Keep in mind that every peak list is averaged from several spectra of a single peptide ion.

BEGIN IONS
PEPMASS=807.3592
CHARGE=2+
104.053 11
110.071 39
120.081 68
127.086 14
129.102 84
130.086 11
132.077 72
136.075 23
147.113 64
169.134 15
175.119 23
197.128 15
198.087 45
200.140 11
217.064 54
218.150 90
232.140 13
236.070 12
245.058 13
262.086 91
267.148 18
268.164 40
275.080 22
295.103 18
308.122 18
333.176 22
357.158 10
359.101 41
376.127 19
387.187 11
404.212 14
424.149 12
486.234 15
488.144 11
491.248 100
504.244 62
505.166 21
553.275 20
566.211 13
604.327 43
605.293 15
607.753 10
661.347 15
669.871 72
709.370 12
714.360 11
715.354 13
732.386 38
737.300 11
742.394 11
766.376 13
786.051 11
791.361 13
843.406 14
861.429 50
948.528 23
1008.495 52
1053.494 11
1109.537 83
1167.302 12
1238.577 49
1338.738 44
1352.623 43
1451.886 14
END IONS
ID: M[Oxidation]NNETFEQLSADAK
Probability: 0.99
Mods: oxidation on M1
Chemical formula: C66H104N18O27S
Bonds covered: 12 of 13
Species: Escherichia coli
Residues whose order the peaks leave open: M1-N2
Fragment matches:
* 104.053 = M immonium
* 120.081 = F immonium
* 129.102 = y1-H2O
* 130.086 = y1-NH3
* 147.113 = y1
* 198.087 = b2-CH4SO
* 200.140 = y2-H2O
* 218.150 = y2
* 245.058 = b2-NH3
* 262.086 = b2
* 333.176 = y3
* 359.101 = b3-NH3
* 376.127 = b3
* 387.187 = y4-NH3
* 404.212 = y4
* 488.144 = b4-NH3
* 491.248 = y5
* 505.166 = b4
* 604.327 = y6
* 715.354 = y7-NH3
* 732.386 = y7
* 843.406 = y8-H2O
* 861.429 = y8
* 1008.495 = y9
* 1109.537 = y10
* 1238.577 = y11
* 1352.623 = y12

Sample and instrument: This one is from Escherichia coli. Fragmentation method: HCD.